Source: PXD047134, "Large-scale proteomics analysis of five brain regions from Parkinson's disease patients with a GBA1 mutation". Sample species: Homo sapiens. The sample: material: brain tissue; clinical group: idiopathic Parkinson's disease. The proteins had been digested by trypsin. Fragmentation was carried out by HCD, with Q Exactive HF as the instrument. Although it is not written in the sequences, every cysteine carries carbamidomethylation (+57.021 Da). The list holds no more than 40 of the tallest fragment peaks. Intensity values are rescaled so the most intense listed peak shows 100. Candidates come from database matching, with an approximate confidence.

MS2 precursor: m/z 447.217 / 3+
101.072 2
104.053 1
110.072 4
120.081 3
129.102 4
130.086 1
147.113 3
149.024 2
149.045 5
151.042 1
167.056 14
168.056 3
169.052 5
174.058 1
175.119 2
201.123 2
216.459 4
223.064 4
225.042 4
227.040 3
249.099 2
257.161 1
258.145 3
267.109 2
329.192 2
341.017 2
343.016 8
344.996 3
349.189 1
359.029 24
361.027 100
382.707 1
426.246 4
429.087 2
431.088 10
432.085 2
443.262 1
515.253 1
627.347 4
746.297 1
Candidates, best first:
- RPTDDSNQPPGR (90%)
PTMs: none
Elemental formula: C53H86N20O21
Theoretical neutral mass: 1338.6276 Da
Intensity explained: 4%
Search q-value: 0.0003
From protein: Disco-interacting protein 2 homolog C (DIP2C, Q9Y2E4)
Taxon: Homo sapiens
Precursor neutral mass: 1338.629 Da
Stretches of unproven order: R1-Q8, P10-G11
Assignments:
101.072 → imm(Q)
175.119 → y1
329.192 → y3
426.246 → y4